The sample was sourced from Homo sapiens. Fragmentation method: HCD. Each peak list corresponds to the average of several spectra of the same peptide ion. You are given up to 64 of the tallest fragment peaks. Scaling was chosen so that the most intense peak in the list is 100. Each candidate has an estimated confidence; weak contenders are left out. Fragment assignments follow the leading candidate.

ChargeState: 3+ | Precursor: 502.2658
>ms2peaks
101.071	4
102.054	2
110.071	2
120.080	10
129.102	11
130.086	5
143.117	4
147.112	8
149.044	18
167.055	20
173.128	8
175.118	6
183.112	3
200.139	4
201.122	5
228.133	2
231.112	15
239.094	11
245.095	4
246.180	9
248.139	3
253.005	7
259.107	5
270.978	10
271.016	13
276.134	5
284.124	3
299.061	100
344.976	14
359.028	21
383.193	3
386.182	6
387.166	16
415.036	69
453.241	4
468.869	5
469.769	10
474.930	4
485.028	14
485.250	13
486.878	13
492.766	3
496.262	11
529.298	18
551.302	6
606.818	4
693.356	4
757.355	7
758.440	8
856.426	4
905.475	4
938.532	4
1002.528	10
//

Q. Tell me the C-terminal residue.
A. K (lysine).

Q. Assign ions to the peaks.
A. y1 +K at 147.112; y2 +V at 246.180; y5 +PGE at 529.298; y7 +TK at 758.440; y8 +M(+15.99) at 905.475; y8²⁺ at 453.241; y9 +P at 1002.528; y10²⁺ +V at 551.302; b2 +QF at 276.134; y1-H2O at 129.102; y1-NH3 at 130.086; y9-CH4SO at 938.532; y9-H2O²⁺ at 492.766; y11-NH3²⁺ at 606.818; b2-NH3 at 259.107; b3-H2O at 386.182; b3-NH3 at 387.166; b4-H2O at 485.250; a1 at 101.071; a2 at 248.139; parent-H2O³⁺ at 496.262; int(PGE) at 284.124; int(PGEV) at 383.193; E immonium at 102.054; F immonium at 120.080

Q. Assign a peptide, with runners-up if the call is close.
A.
1. QFQVPM(+15.99)TKPGEVK (confidence 0.99)

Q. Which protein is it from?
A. Ferroxidase HEPHL1 (HEPHL1, Q6MZM0), residues 850 to 862.

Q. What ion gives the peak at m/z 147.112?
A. Peak m/z 147.112 -> y1: the last residue (K), charge 1+.

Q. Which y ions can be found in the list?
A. y1, y2, y5, y7, y8, y9 and y10.